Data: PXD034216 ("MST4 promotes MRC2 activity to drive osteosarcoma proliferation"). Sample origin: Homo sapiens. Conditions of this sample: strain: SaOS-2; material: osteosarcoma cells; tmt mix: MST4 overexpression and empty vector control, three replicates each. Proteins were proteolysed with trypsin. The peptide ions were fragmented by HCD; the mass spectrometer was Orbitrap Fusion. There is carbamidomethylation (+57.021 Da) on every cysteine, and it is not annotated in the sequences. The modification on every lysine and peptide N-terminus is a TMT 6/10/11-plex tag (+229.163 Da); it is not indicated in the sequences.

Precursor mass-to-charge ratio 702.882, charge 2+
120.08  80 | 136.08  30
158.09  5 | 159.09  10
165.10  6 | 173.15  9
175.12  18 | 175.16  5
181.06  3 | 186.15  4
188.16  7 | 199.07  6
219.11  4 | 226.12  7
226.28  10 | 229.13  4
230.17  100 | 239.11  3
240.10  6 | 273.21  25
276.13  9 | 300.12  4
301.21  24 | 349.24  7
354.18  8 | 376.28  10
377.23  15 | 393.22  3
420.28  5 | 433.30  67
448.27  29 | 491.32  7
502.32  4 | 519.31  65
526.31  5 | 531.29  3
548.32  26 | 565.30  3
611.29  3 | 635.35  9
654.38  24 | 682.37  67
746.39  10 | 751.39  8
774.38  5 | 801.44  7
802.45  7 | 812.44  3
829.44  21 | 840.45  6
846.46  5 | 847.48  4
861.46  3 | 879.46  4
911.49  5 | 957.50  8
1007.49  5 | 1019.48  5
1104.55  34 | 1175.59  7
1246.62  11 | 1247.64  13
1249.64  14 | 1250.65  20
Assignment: APQQWATFAR [0.99]
Mods: only the fixed ones | Chemical formula: C62[13C]4H98N17[15N]O16 | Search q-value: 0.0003 | Source protein: Large ribosomal subunit protein uL13m (MRPL13, Q9BYD1)
Peak labels: 175.12 -> y1; 393.22 -> y3; 565.30 -> y5; 751.39 -> y6; 1007.49 -> y8; 1104.55 -> y9; 301.21 -> b1; 526.31 -> b3; 654.38 -> b4; 840.45 -> b5; 911.49 -> b6; 158.09 -> y1-NH3; 229.13 -> y2-NH3; 273.21 -> a1; 354.18 -> int. PQQ; 611.29 -> int. PQQWA; 120.08 -> imm. F; 159.09 -> imm. W; 230.17 -> cleaved tag